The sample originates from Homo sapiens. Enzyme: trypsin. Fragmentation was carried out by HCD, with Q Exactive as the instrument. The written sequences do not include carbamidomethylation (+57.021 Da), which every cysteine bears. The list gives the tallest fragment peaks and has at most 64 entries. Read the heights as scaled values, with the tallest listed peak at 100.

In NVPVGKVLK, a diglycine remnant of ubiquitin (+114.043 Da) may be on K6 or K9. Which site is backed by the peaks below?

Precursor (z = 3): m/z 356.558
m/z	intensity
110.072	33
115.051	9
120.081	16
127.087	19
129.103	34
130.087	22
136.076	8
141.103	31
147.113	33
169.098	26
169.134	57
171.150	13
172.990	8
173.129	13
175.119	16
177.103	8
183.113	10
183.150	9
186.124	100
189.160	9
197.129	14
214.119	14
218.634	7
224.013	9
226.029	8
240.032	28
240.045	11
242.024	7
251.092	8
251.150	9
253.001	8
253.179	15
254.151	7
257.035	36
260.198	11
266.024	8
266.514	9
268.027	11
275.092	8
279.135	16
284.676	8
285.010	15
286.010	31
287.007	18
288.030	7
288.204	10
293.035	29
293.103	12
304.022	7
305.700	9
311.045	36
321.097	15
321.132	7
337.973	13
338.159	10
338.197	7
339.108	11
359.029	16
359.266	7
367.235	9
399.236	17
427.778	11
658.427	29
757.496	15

With the modification at K6, the peptide reads NVPVGK[+114.0429]VLK. Agreement with y1 at 147.113, y2 at 260.198 and y3 at 359.266 is found for K6 but not for K9.

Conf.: firm
Ions assigned:
- y1-H2O, 129.103
- y1-NH3, 130.087
- y1, 147.113
- a2, 186.124
- b2, 214.119
- int(PVG), 254.151
- y2, 260.198
- y3, 359.266
- int(VGK[+114.0429]), 399.236
- y7²⁺, 427.778
- y5, 658.427
- y6, 757.496